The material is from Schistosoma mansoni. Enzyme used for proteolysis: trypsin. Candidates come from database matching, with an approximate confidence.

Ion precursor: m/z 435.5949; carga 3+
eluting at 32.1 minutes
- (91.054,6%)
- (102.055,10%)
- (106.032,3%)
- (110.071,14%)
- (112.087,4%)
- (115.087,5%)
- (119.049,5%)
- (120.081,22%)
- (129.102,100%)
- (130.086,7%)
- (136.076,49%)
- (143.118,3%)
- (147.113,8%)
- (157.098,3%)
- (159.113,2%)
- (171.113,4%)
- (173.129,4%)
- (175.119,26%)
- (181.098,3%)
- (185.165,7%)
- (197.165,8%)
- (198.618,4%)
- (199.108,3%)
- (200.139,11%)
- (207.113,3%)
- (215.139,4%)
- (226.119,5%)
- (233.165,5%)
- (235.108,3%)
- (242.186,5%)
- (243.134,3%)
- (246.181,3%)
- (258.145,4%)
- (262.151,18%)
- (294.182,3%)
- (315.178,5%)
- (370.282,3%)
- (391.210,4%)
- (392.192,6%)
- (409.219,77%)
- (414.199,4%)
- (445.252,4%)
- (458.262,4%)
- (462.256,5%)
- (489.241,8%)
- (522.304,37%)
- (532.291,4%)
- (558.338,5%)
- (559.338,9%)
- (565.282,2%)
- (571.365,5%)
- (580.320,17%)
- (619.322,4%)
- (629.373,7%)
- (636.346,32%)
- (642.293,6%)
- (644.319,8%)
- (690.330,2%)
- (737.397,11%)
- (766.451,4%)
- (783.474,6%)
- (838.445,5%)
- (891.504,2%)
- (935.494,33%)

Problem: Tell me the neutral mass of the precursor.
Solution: By the relation M = (m/z − 1.00728) × 3, M is 1303.763 Da.

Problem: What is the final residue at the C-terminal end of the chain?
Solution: The residue is arginine (R).

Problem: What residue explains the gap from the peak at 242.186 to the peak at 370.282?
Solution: Difference 128.096, in line with lysine (K) (residue mass 128.095).

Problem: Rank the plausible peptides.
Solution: KIKPTTNIFSR, very strong

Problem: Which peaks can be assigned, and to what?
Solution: y3 at 409.219; y4 at 522.304; y8 at 935.494; y5 at 636.346; y1 at 175.119; imm. F at 120.081; y2 at 262.151; y6 at 737.397; b7 at 783.474; y3-NH3 at 392.192; b2 at 242.186; y7 at 838.445; internal PTTN at 414.199; imm. R-NH3 at 112.087; y3-H2O at 391.210; y5-NH3 at 619.322; internal PT-CO at 171.113; b7-NH3 at 766.451; b3 at 370.282; internal PT at 199.108; internal FS-CO at 207.113; internal PT-H2O at 181.098; internal FS at 235.108

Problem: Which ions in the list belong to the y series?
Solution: y1, y2, y3, y4, y5, y6, y7 and y8.

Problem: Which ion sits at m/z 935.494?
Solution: Peak m/z 935.494 -> y8: the last 8 residues (PTTNIFSR), charge 1+.

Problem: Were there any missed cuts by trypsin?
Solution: Total missed: 1 (after K1).

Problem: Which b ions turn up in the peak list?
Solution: b2, b3 and b7.